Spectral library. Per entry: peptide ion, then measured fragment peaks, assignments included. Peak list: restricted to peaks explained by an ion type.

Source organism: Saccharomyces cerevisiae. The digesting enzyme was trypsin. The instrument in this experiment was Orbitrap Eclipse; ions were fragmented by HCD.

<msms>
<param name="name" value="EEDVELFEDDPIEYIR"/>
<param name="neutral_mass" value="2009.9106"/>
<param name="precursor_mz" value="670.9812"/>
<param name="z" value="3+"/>
<mzs>175.119 241.083 344.146 356.110 374.120 395.727 451.268 455.178 473.190 580.310 584.221 602.233 693.395 715.318 790.447 905.475 1020.501 1131.535 1149.545</mzs>
<intensities>343 87 130 150 114 302 257 196 110 596 175 160 292 161 1000 186 377 79 229</intensities>
<ion>"y1" "b2-H2O" "EDV internal" "b3-H2O" "b3" "y6^2" "y3" "b4-H2O" "b4" "y4" "b5-H2O" "b5" "y5" "b6" "y6" "y7" "y8" "y9-H2O" "y9"</ion>
</msms>
ID confidence: 99%